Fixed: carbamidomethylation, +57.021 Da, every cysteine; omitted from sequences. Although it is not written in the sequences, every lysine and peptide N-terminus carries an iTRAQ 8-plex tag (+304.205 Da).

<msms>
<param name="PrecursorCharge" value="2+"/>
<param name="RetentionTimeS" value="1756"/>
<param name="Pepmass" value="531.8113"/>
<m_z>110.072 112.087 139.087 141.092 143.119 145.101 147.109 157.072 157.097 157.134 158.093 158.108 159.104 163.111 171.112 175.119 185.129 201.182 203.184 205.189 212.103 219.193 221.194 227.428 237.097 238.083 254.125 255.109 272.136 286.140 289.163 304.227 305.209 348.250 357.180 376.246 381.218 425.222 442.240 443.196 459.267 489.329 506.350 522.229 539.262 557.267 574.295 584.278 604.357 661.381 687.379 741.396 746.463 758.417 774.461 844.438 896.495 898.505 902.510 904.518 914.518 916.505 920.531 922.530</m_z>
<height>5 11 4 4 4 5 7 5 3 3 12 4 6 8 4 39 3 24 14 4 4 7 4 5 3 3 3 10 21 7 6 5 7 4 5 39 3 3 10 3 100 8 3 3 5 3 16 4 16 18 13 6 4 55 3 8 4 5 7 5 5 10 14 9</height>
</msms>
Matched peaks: {"112.09": "imm. R-NH3", "143.12": "int. GI-CO", "158.09": "y1-NH3", "171.11": "int. GI", "175.12": "y1", "272.14": "y2-NH3", "286.14": "int. IDG", "289.16": "y2", "348.25": "a1", "376.25": "b1", "442.24": "y4-NH3", "459.27": "y4", "489.33": "b2", "557.27": "y5-NH3", "574.30": "y5", "604.36": "b3", "661.38": "b4", "687.38": "y6", "774.46": "b5"}
Peptide: AIDGINR
Est. probability: 0.70
Alternatives: AIDGLNR, probability 0.30

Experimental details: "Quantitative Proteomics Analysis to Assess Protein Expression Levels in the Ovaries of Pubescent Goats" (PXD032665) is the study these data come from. Source species: Capra hircus. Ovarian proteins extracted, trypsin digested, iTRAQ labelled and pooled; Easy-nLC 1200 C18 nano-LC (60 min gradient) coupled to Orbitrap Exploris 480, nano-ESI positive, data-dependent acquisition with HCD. Experimental condition: strain: Anhui white goat; material: ovary; itraq mix: prepubertal and pubertal ovaries. Proteolytic enzyme: trypsin.